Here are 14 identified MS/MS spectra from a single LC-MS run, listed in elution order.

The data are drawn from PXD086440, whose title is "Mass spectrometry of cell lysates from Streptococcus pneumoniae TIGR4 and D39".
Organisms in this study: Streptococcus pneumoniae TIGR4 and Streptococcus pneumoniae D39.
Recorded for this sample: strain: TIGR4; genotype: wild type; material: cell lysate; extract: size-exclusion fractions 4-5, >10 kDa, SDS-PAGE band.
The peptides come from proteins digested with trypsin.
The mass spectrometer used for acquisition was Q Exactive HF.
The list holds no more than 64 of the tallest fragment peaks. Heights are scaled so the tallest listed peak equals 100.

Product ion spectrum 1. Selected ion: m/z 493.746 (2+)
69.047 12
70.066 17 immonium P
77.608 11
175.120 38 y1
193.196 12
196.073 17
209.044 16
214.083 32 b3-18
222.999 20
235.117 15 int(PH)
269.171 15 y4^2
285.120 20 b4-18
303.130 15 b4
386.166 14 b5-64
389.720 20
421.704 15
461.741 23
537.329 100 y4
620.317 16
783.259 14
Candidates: {"GSSAM[+15.9949]PHKR": 0.90}
Molecular formula: C39H67N15O13S; Bond coverage: 3 of 8; Measured neutral mass: 985.477 Da; Stretches of unproven order: G1-A4, P6-K8

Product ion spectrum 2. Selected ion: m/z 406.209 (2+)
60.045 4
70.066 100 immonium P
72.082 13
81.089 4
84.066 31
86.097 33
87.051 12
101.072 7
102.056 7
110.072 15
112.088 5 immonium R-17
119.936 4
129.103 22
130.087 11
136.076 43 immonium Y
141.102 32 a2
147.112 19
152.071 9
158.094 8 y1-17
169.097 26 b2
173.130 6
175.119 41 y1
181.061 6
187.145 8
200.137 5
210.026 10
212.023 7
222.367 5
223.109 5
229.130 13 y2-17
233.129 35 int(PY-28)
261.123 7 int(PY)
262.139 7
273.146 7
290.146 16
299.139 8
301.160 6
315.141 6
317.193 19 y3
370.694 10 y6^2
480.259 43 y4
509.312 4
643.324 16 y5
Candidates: {"APYYAAR": 0.98}
Molecular formula: C38H54N10O10; Bond coverage: 5 of 6; Measured neutral mass: 810.403 Da; Stretches of unproven order: none

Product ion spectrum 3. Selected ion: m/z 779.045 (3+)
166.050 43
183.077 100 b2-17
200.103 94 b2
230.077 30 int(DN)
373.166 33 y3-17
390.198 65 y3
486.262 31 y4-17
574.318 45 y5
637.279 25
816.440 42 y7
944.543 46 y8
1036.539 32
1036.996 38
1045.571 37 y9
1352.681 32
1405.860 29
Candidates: {"AQEDNNLDDM[+15.9949]KTKLEALNEK": 0.90}
Molecular formula: C95H159N27O39S; Bond coverage: 6 of 19; Measured neutral mass: 2334.113 Da; Stretches of unproven order: A1-Q2, E3-K11, L14-E15, A16-L17, N18-K20

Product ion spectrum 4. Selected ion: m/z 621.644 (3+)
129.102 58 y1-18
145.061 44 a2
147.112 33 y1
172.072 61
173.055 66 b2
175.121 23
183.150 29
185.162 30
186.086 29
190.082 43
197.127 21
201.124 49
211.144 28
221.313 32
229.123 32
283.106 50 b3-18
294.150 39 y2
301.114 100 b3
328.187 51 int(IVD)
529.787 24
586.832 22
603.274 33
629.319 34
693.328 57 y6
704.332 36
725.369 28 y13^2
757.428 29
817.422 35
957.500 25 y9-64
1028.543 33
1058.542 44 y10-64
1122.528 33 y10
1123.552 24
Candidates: {"DGQIVDITAEKGDQVM[+15.9949]K": 0.90}
Molecular formula: C77H131N21O30S; Bond coverage: 7 of 16; Measured neutral mass: 1861.910 Da; Stretches of unproven order: D1-G2, V5-I7, T8-K11, G12-V15

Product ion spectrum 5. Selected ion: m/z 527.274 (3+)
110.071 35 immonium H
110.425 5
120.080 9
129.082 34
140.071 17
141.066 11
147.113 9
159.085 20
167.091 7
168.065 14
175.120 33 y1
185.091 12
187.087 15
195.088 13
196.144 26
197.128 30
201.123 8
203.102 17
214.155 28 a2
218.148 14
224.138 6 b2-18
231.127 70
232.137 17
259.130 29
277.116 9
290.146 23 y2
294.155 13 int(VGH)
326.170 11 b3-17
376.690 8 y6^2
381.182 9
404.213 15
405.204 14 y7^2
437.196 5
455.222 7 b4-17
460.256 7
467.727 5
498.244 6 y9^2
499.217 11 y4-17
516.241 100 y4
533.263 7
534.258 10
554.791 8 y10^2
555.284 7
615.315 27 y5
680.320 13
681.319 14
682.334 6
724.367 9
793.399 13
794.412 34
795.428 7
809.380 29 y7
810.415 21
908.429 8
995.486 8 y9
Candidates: {"QITELSVGHVPEDR": 0.99}
Molecular formula: C67H110N20O24; Bond coverage: 8 of 13; Measured neutral mass: 1578.800 Da; Stretches of unproven order: Q1-E4, S6-V7, P11-E12

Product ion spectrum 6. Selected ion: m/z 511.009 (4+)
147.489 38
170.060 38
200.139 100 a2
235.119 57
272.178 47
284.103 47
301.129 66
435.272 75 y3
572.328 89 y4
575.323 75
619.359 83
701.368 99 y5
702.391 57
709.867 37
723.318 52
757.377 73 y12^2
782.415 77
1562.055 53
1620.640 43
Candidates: {"NLYHPTDEELKEHFIR": 0.90}
Molecular formula: C92H137N25O28; Bond coverage: 4 of 15; Measured neutral mass: 2040.007 Da; Stretches of unproven order: N1-H4, P5-K11, F14-R16

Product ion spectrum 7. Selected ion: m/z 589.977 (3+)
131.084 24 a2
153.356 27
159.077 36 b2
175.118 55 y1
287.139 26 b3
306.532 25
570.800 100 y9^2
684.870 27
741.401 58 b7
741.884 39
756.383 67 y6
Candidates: {"TGQLIDLRDPAEFHR": 0.90}
Molecular formula: C77H122N24O24; Bond coverage: 6 of 14; Measured neutral mass: 1766.909 Da; Stretches of unproven order: T1-G2, L4-D6, R8-D9, P10-H14

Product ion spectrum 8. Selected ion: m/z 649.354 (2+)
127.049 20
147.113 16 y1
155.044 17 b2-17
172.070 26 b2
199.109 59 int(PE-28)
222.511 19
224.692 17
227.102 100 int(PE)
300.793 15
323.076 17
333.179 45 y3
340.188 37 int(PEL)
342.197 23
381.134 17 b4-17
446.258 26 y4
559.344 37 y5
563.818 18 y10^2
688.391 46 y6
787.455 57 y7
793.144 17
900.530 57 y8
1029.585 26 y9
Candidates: {"GNPELVELLGEK": 0.99}
Molecular formula: C57H96N14O20; Bond coverage: 9 of 11; Measured neutral mass: 1296.693 Da; Stretches of unproven order: G1-N2, G10-E11

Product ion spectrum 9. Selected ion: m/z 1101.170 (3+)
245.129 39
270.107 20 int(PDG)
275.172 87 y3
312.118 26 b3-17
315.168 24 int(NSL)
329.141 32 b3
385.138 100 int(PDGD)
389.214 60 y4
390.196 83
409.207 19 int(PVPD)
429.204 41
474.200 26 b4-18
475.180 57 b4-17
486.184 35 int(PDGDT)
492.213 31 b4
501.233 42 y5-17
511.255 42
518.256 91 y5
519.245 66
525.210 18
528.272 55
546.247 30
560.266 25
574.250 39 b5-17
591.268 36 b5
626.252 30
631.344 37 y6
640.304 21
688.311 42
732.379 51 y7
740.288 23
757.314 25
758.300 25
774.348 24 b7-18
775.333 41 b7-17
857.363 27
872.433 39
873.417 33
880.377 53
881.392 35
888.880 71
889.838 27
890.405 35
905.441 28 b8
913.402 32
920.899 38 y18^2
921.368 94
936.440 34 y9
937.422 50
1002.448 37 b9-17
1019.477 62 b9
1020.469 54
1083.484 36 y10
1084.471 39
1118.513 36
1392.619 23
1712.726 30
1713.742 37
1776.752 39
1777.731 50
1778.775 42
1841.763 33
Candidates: {"QAEYVNSLNVFPVPDGDTGTNM[+15.9949]GM[+15.9949]TIENGAK": 0.90}
Molecular formula: C139H217N37O52S2; Bond coverage: 13 of 30; Measured neutral mass: 3300.488 Da; Stretches of unproven order: Q1-E3, N6-L8, V10-V13, P14-N21, G23-M24, G29-K31

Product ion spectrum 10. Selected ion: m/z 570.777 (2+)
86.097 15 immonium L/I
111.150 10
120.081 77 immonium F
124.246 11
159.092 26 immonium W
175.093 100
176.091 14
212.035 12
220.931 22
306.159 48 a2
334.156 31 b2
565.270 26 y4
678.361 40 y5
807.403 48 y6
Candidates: {"FWEIFNER": 0.90}
Molecular formula: C55H73N13O14; Bond coverage: 3 of 7; Measured neutral mass: 1139.539 Da; Stretches of unproven order: F1-W2, F5-R8

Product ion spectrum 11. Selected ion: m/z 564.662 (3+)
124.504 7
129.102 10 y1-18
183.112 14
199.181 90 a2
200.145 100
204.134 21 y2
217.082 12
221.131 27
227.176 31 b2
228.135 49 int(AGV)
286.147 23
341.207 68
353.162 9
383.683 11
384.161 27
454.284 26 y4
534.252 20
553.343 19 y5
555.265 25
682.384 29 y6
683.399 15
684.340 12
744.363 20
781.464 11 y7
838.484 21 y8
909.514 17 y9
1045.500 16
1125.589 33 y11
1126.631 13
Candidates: {"LINIISEAGVEVIHGK": 0.99}
Molecular formula: C76H130N20O23; Bond coverage: 9 of 15; Measured neutral mass: 1690.964 Da; Stretches of unproven order: N3-I5, S6-E7, I13-H14, G15-K16

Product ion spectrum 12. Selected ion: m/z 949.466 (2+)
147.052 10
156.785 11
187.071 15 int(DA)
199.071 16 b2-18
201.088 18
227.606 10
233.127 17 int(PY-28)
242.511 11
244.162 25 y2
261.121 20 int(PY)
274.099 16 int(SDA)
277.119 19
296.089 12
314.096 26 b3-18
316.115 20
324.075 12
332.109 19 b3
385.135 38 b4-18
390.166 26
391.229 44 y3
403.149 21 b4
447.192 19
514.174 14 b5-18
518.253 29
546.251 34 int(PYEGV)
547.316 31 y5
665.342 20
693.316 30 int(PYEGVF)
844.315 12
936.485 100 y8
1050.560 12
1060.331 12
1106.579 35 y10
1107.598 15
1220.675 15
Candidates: {"ESDAEFLGIPYEGVFPK": 0.90}
Molecular formula: C89H128N18O28; Bond coverage: 7 of 16; Measured neutral mass: 1896.917 Da; Stretches of unproven order: E1-D3, E5-L7, G8-I9, P10-E12, G13-V14, P16-K17

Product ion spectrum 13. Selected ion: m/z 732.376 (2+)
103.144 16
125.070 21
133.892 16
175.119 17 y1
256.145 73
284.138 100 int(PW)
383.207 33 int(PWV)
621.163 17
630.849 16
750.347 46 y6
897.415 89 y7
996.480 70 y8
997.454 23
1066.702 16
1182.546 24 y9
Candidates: {"AIPWVFSWSQSR": 0.90}
Molecular formula: C70H98N18O17; Bond coverage: 5 of 11; Measured neutral mass: 1462.737 Da; Stretches of unproven order: A1-P3, S7-S11

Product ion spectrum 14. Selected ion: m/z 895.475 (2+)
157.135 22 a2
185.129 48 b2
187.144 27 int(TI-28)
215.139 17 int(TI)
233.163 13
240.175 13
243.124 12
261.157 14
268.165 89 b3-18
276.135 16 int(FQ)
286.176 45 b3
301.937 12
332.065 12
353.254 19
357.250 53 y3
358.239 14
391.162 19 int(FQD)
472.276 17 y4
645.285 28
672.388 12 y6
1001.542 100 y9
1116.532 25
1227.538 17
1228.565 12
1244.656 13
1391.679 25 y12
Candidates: {"IATIFQDPMTSLDPIK": 0.90}
Molecular formula: C81H132N18O25S; Bond coverage: 7 of 15; Measured neutral mass: 1788.935 Da; Stretches of unproven order: I1-A2, F5-D7, P8-T10, S11-L12, P14-K16